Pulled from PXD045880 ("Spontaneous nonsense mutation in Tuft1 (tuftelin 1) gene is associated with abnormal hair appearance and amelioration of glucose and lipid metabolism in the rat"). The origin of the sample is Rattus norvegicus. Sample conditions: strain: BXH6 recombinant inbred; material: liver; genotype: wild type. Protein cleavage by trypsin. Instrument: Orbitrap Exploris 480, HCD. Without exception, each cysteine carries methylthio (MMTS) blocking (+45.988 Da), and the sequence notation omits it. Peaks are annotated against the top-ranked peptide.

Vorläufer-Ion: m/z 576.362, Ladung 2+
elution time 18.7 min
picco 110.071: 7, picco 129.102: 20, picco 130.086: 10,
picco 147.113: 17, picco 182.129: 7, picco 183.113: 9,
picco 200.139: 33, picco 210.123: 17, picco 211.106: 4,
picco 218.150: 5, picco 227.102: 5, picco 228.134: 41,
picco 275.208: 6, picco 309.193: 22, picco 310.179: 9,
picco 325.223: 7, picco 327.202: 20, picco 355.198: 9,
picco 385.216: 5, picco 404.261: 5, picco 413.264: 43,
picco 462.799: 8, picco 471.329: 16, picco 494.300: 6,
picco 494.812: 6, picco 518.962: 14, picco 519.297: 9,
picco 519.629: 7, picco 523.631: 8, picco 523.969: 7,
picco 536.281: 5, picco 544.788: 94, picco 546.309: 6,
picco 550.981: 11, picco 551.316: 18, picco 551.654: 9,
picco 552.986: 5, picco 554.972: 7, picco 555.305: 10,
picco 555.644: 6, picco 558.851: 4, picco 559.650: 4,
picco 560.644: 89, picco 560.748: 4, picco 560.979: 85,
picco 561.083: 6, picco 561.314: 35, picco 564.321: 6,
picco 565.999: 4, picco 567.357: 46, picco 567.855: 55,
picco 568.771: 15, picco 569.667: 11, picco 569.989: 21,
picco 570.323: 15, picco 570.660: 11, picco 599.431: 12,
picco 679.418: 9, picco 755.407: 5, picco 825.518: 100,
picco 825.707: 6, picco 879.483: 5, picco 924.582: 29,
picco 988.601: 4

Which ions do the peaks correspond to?
825.518 [y7+] | 567.855 [prec-H2O++ iso1] | 567.357 [prec-H2O++] | 413.264 [y7++] | 228.134 [b2+] | 200.139 [a2+] | 924.582 [y8+] | 309.193 [b3-H2O+] | 327.202 [b3+] | 129.102 [y1-H2O+] | 551.316 [int PEKPV] | 210.123 [b2-H2O+] | 147.113 [y1+] | 471.329 [y4+] | 599.431 [y5+] | 130.086 [y1-NH3+] | 679.418 [int PEKPVK] | 310.179 [b3-NH3+] | 355.198 [int PEK] | 462.799 [y8++] | 325.223 [int KPV] | 275.208 [y2+] | 494.300 [b9-H2O++] | 404.261 [y7-H2O++] | 227.102 [int PE] | 211.106 [b2-NH3+]

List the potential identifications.
QVVPEKPVKK (confidence 99%)

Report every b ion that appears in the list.
b2 and b3.